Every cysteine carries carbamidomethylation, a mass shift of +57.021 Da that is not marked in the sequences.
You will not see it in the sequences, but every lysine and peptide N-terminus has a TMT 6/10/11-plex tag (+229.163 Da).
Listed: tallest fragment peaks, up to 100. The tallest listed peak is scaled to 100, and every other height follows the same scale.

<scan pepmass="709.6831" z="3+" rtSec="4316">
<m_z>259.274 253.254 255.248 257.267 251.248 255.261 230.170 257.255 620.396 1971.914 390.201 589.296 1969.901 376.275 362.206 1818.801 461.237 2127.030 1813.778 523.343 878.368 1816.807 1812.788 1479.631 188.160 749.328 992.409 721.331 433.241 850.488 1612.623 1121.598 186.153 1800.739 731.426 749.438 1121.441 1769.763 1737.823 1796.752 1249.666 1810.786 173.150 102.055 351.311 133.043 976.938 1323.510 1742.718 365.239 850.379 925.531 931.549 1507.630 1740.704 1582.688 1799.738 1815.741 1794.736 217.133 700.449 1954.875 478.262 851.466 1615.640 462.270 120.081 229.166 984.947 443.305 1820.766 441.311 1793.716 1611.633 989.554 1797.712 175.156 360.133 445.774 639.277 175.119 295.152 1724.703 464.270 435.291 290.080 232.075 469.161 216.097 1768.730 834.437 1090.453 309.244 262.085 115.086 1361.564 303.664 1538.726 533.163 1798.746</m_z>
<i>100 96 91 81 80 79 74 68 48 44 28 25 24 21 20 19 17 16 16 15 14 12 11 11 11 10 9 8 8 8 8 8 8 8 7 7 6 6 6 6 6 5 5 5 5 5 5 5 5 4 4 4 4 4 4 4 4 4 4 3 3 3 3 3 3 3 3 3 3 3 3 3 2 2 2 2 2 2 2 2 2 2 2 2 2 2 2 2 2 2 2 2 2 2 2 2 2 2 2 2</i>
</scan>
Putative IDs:
1. CAQCENERTEPFK - 99%
Modifications: only the fixed ones
Chemical formula: C83[13C]8H145N23[15N]2O29S2
Calculated monoisotopic mass: 2126.0291 Da
Share of listed intensity explained: 29%
Cleavages seen: 12 of 12
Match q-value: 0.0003
Neutral mass: 2126.027 Da
Order not shown by the fragments: none
Identified fragments: 102.055 immonium E, 120.081 immonium F, 133.043 immonium C(cam), 230.170 cleaved tag, 360.133 internal AQC, 362.206 a1, 376.275 y1, 390.201 b1, 433.241 a2, 461.237 b2, 523.343 y2, 533.163 internal CENE, 589.296 b3, 620.396 y3, 639.277 b8^2, 721.331 a4, 731.426 y4-H2O, 749.328 b4, 749.438 y4, 850.379 a5, 850.488 y5, 878.368 b5, 989.554 y6-NH3, 992.409 b6, 1121.441 b7, 1249.666 y8, 1361.564 b9-NH3, 1507.630 b10, 1538.726 y10, 1737.823 y12, 2127.030 precursor

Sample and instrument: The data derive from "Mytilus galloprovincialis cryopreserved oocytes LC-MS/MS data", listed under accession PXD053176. Biological source: Mytilus galloprovincialis. Recorded for this sample: material: oocytes; multiplexed conditions: seawater control, DMSO 1.5 M, ethylene glycol 1.5 M, each cryoprotectant with flash freezing or monitored slow freezing; fraction: 3. The protease used was trypsin. Which instrument? LTQ Orbitrap Elite.